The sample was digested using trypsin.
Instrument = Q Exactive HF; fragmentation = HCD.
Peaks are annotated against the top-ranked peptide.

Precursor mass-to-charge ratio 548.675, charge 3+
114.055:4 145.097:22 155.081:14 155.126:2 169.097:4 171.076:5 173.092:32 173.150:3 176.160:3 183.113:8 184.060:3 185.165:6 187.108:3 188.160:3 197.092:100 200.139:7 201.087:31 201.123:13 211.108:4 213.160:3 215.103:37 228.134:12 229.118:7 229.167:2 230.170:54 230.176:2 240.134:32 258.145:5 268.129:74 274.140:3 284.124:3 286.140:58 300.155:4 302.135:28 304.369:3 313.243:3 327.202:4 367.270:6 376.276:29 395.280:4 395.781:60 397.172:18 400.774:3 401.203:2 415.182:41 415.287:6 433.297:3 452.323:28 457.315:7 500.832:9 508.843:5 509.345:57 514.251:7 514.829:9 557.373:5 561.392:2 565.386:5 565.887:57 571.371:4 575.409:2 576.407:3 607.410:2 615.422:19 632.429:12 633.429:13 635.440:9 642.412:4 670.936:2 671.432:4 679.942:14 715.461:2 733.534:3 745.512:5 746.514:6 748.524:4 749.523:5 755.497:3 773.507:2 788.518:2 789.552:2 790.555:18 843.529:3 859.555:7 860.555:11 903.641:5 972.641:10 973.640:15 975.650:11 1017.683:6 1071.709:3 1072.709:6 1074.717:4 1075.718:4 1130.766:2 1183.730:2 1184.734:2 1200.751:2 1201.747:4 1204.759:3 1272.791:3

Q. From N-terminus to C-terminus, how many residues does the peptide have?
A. Residues: 11.

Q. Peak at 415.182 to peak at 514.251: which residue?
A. Measured gap 99.069 versus residue mass 99.068: a match to valine (V).

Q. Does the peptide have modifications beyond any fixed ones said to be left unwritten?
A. Yes, it is modified: acetylation on the N-terminus, a TMT 6/10/11-plex tag on K10 and a TMT 6/10/11-plex tag on K11.

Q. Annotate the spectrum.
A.
ion	m/z
y1	376.276
y2	733.534
y2++	367.270
y3	790.555
y3++	395.781
y4	903.641
y4++	452.323
y5	1017.683
y5++	509.345
y6	1130.766
y6++	565.887
y7++	615.422
y8++	679.942
y9++	715.461
b1	114.055
b2	215.103
b3	286.140
b4	415.182
b5	514.251
y5-NH3++	500.832
y6-NH3++	557.373
y8-H2O++	670.936
y8-NH3++	671.432
b2-H2O	197.092
b3-H2O	268.129
b4-H2O	397.172
a2	187.108
a3	258.145
int TA-CO	145.097
int TA-H2O	155.081
int TA	173.092
int VL-CO	185.165
int LN-CO	200.139
int AE	201.087
int EV-CO	201.123
int EV-H2O	211.108
int VL	213.160
int LN	228.134
int EV	229.118
int TAE-H2O	284.124
int AEV	300.155
int TAE	302.135
int VLN	327.202
int TAEV	401.203
int GK(+229.16)	415.287
int NIGK(+229.16)	642.412
tag ion	230.170

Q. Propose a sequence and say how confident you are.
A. (+42.01)-ATAEVLNIGK(+229.16)K(+229.16) (0.99)

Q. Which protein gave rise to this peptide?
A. Bifunctional phosphoribosylaminoimidazole carboxylase/phosphoribosylaminoimidazole succinocarboxamide synthetase (PAICS, P22234), residues 2 to 12.

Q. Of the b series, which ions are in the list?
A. b1, b2, b3, b4 and b5.